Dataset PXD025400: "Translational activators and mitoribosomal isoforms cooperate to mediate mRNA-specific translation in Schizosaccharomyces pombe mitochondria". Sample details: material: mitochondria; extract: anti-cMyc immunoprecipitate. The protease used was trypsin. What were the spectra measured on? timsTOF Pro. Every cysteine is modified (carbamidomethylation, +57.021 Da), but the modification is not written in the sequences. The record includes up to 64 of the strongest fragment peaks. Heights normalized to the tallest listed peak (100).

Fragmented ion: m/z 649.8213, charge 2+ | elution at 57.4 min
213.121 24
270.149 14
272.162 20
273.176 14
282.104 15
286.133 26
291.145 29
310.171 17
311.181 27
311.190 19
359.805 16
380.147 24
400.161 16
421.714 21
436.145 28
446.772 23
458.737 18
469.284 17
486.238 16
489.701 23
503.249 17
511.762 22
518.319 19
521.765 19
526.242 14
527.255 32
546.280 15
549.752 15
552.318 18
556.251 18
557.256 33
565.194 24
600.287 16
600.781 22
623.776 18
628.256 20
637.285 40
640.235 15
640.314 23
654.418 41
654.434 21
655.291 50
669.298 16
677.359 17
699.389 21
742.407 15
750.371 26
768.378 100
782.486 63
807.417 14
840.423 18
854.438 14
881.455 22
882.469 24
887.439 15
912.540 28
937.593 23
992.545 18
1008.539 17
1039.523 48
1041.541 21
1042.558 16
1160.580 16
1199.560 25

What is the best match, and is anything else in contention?
VCSALLEYESK [near certain, 99%]

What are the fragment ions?
526.242 = y4, 655.291 = y5, 768.378 = y6, 881.455 = y7, 1039.523 = y9, 1199.560 = y10, 600.287 = y10++, 637.285 = y5-H2O, 750.371 = y6-H2O, 511.762 = y9-NH3++, 400.161 = b4-H2O, 272.162 = SAL internal, 380.147 = YES internal

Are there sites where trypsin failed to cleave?
Missed sites: 0.

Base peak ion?
Assignment for m/z 768.378: y6, i.e. the last 6 residues (LEYESK), charge 1+.

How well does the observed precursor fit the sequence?
Error +4.3 ppm vs. calculated m/z 649.8185.